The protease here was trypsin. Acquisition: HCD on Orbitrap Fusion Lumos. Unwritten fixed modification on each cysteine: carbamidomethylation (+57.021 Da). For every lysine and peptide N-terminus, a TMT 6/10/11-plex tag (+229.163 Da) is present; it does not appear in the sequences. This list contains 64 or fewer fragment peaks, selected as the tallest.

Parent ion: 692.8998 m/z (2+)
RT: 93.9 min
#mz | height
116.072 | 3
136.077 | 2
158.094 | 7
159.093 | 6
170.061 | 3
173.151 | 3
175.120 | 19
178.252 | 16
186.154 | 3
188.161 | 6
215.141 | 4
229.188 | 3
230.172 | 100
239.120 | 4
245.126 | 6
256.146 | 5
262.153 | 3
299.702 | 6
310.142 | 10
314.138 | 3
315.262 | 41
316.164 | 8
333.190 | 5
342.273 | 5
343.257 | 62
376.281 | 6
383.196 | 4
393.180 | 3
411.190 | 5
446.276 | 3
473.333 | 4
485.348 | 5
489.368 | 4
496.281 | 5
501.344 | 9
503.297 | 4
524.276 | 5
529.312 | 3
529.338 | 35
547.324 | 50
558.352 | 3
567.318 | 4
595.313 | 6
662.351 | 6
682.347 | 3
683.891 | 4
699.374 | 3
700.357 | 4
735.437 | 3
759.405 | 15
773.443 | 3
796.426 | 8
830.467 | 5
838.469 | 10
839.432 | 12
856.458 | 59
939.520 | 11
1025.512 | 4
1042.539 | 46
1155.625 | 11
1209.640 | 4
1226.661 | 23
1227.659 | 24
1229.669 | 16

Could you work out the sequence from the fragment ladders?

At charge 2+, a precursor m/z of 692.8998 gives a neutral mass of 1383.785 Da.

The y series is read from the C-terminus and starts from water plus a proton (19.018):
y1 175.120: +156.102 = R
y2 262.153: +87.033 = S
y3 333.190: +71.037 = A
y4 446.276: +113.086 = L/I
y5 547.324: +101.048 = T
y6 662.351: +115.027 = D
y7 759.405: +97.054 = P
y8 856.458: +97.053 = P
y9 1042.539: +186.081 = W
Mass difference, last y ion to MH+: 342.25 = L/I with the terminal +229.16

Beginning at a proton (1.007), read the b ions from the N-terminus:
b1 343.257: +342.250 = L/I with the terminal +229.16
b2 529.338: +186.081 = W
b 838.469: +309.131 = a gap of unknown composition
b 939.520: +101.051 = T

IWPPDTLASR matches; calculated mass 1383.771 Da. Note that the steps do not separate L from I.

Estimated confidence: very strong
Fragment annotation: 230.17 (whole tag), 343.26 (b1), 856.46 (y8), 547.32 (y5), 1042.54 (y9), 315.26 (a1), 529.34 (b2), 175.12 (y1), 759.41 (y7), 839.43 (y8-NH3), 939.52 (b6), 838.47 (b5), 310.14 (int. PPD), 501.34 (a2), 316.16 (y3-NH3), 158.09 (y1-NH3), 595.31 (int. PPDTLA), 159.09 (imm. W), 662.35 (y6), 245.13 (y2-NH3), 524.28 (int. PPDTL), 333.19 (y3), 411.19 (int. PPDT), 683.89 (parent-H2O^2), 1025.51 (y9-NH3), 215.14 (int. TL), 314.14 (int. PDT), 262.15 (y2), 529.31 (y5-H2O), 446.28 (y4)